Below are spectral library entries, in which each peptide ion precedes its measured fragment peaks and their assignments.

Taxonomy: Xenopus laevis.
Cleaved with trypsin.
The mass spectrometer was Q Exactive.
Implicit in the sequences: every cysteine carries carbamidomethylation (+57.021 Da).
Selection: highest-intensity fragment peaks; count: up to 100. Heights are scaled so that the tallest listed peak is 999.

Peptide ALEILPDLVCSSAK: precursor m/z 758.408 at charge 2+
1089.544,74
976.473,354 [y9]
879.423,43 [y8]
764.399,100 [y7]
679.330,22
651.311,67 [y6]
585.264,28 [int. PDLVC]
556.305,24
552.243,196 [y5]
495.316,64
488.738,25 [y9²⁺]
427.254,321 [b4]
427.197,20
425.238,67 [int. PDLV]
409.244,21 [b4-H2O]
399.261,98 [a4]
397.244,24
392.213,47 [y4]
382.233,118
356.218,87 [int. LEI]
338.207,127 [int. LEI-H2O]
337.188,23
332.193,22
331.207,20
326.170,144 [int. LPD]
324.156,19
314.170,802 [b3]
312.153,20
310.212,19
298.211,114
298.179,21
296.159,23 [b3-H2O]
286.176,44 [a3]
283.143,44
261.157,55
260.106,54 [int. VC]
254.152,25
253.190,67
244.164,19
244.132,22
243.133,269 [int. LE]
242.148,44
236.040,29
235.144,24
233.164,77
228.134,58
227.174,58 [int. IL]
227.101,52
226.154,27
226.118,59
225.195,52
225.122,41 [int. LE-H2O]
215.138,235 [int. LE-CO]
214.154,78
213.087,164 [int. PD]
211.144,19 [int. LP]
210.025,136
205.097,50
201.123,113 [y2-NH3]
200.138,22 [y2-H2O]
199.179,54 [int. IL-CO]
199.071,20
197.128,178
196.144,70
195.113,20
187.144,49
186.087,21
185.164,26
185.128,999 [b2]
185.091,49 [int. PD-CO]
183.113,24
178.052,217
177.112,44
175.119,100
173.128,102
169.133,72
167.081,26
160.042,89
159.091,65
158.091,28
157.133,779 [a2]
157.097,28
155.117,25
155.081,51
147.113,119 [y1]
141.101,26
141.065,28
136.075,299
133.086,207
133.043,45 [immonium C(cam)]
130.086,88 [y1-NH3]
129.102,290 [y1-H2O]
129.066,87
127.086,21
120.081,341
115.087,22
115.021,50
113.060,21
111.044,46
110.071,103
Posterior probability: 99%